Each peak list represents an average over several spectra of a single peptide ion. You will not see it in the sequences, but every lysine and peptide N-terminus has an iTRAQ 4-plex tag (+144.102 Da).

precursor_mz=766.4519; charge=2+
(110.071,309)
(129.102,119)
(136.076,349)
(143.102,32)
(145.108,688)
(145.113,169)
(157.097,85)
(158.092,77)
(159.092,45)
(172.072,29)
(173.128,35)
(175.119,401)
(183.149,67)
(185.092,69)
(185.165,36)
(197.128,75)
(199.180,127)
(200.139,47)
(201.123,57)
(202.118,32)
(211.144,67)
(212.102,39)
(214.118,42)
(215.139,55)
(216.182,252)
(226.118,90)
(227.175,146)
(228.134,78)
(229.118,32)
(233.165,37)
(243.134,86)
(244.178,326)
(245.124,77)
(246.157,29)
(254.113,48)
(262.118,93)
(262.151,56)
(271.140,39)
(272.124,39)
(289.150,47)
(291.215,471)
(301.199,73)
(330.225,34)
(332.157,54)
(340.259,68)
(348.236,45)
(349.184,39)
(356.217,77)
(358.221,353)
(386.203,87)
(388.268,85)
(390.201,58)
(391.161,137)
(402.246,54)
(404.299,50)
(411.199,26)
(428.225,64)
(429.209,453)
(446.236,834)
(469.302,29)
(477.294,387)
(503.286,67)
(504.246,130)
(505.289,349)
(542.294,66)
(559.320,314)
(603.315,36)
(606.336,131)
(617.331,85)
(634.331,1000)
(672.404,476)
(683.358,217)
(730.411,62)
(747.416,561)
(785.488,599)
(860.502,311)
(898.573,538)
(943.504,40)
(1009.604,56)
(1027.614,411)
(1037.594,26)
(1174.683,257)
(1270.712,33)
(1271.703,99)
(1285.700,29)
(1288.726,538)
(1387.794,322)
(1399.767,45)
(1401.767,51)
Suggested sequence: VNFEIILIPSSR [0.99]
Modifications: only the fixed ones
Elemental formula: C68[13C]3H118N17[15N]O19
Monoisotopic mass: 1530.8892 Da
Matched intensity: 76%
Order not fixed by the main ion series: none
Ion assignments:
145.108  tag ion
157.097  internal-PS-CO
158.092  y1-NH3
175.119  y1
183.149  internal-IP-CO
185.092  internal-PS
199.180  internal-II-CO
211.144  internal-IP
215.139  internal-EI-CO
216.182  a1
227.175  internal-II
243.134  internal-EI
244.178  b1
245.124  y2-NH3
254.113  internal-PSS-H2O
262.118  internal-NF
262.151  y2
272.124  internal-PSS
330.225  a2
332.157  y3-NH3
340.259  internal-IIL
349.184  y3
356.217  internal-EII
358.221  b2
390.201  internal-FEI
391.161  internal-NFE
428.225  y4-H2O
429.209  y4-NH3
446.236  y4
469.302  internal-EIIL
477.294  a3
503.286  internal-FEII
504.246  internal-NFEI
505.289  b3
542.294  y5-NH3
559.320  y5
606.336  a4
634.331  b4
672.404  y6
747.416  b5
785.488  y7
860.502  b6
898.573  y8
1009.604  y9-H2O
1027.614  y9
1174.683  y10
1271.703  y11-NH3
1288.726  y11

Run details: The sample analysed here came from Plasmodium falciparum. The method of fragmentation was HCD.